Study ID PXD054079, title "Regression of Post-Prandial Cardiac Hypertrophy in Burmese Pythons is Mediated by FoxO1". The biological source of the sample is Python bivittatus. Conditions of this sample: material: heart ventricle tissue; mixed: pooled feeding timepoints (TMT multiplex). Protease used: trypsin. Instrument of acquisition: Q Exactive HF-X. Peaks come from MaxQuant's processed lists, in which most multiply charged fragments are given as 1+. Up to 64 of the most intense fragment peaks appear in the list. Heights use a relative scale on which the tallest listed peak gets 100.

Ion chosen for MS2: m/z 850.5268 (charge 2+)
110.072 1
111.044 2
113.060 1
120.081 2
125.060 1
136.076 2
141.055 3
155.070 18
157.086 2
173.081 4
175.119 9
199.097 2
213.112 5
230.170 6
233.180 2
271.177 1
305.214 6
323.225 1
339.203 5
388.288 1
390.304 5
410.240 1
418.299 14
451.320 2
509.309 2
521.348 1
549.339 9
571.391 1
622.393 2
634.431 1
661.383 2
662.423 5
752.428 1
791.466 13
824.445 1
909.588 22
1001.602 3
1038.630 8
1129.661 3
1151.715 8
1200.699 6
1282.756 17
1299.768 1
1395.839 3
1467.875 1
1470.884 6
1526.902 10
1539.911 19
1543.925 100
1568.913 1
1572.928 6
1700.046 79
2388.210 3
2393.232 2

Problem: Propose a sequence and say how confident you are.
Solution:
1) (+304.21)-LMIEPLQAVLIR (confidence 99%)

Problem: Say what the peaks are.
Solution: y(1) = 175.119, y(5) = 571.391, y(8) = 909.588, y(9) = 1038.630, y(10) = 1151.715, y(11) = 1282.756, b(1) = 418.299, b(2) = 549.339, b(3) = 662.423, b(4) = 791.466, b(6) = 1001.602, b(7) = 1129.661, b(8) = 1200.699, b(9) = 1299.768, y(2)-NH3 = 271.177, a(1) = 390.304, a(2) = 521.348, a(3) = 634.431, parent = 1700.046, PLQ internal = 339.203, PLQA internal = 410.240, PLQAV internal = 509.309, PLQAVL internal = 622.393, intact tag = 305.214

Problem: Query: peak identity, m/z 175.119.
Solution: m/z 175.119 is labelled y(1), which refers to the last residue (R), charge 1+.

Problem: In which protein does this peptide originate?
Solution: Cullin-2 (CUL2, A0A9F5MX07), residues 150 to 161.